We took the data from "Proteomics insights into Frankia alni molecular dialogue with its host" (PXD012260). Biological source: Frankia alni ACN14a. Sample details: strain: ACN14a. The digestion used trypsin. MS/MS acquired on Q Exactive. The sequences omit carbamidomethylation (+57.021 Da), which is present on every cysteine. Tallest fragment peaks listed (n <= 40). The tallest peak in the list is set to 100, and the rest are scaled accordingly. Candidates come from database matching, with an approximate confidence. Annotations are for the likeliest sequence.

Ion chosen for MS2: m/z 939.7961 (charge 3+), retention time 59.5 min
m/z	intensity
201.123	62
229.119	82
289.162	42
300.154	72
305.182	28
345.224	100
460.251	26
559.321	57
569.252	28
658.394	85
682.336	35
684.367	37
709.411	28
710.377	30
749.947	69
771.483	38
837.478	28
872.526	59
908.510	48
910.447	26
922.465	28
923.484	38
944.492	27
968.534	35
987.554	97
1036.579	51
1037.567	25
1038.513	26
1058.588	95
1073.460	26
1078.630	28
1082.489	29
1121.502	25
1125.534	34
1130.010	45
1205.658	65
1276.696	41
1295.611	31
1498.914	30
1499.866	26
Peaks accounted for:
y3: 345.224
y4: 460.251
y5: 559.321
y6: 658.394
y7: 771.483
y8: 872.526
y9: 987.554
y10: 1058.588
y11: 1205.658
y12: 1276.696
b2: 229.119
b3: 300.154
b10: 1125.534
a2: 201.123
What it could be:
1. VEAMWSQVHGSDLTAFADTLVVDGLR - high
Formula: C124H193N33O40S | Matched intensity: 51% | Bond coverage: 13 of 25